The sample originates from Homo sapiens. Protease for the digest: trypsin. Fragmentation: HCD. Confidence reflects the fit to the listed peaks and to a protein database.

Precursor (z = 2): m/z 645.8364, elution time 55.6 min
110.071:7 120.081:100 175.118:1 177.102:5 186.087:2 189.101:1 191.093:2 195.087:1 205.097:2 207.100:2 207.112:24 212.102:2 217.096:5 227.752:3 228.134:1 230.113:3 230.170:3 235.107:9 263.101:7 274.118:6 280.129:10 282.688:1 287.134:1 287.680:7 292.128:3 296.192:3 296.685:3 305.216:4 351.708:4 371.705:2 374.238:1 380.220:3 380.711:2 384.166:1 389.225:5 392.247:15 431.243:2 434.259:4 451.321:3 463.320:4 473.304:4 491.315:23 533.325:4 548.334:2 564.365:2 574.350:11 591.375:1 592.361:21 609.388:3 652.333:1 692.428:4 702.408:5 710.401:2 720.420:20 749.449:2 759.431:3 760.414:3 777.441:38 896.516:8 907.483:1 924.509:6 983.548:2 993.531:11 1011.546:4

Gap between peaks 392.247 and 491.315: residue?
The residue mass of valine (V) is 99.068, which matches the gap of 99.068.

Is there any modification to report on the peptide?
Yes, this peptide carries a TMTpro tag on the N-terminus.

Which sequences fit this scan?
[TMTpro]-SVTQGFSFN (confidence 99%)

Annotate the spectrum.
- 120.08: immonium F
- 177.10: GF-CO internal
- 186.09: QG internal
- 205.10: GF internal
- 207.11: FS-CO internal
- 212.10: TQ-H2O internal
- 217.10: FS-H2O internal
- 230.11: TQ internal
- 235.11: FS internal
- 263.10: y(2)-NH3
- 274.12: GFS-H2O internal
- 280.13: y(2)
- 287.13: TQG internal
- 292.13: GFS internal
- 305.22: cleaved tag
- 392.25: b(1)
- 463.32: a(2)
- 473.30: b(2)-H2O
- 491.32: b(2)
- 564.37: a(3)
- 574.35: b(3)-H2O
- 592.36: b(3)
- 692.43: a(4)
- 702.41: b(4)-H2O
- 720.42: b(4)
- 749.45: a(5)
- 759.43: b(5)-H2O
- 760.41: b(5)-NH3
- 777.44: b(5)
- 896.52: a(6)
- 907.48: b(6)-NH3
- 924.51: b(6)
- 983.55: a(7)
- 993.53: b(7)-H2O
- 1011.55: b(7)

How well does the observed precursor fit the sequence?
The m/z should be 645.8361 in theory, so the error is +0.5 ppm.

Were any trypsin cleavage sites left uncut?
No.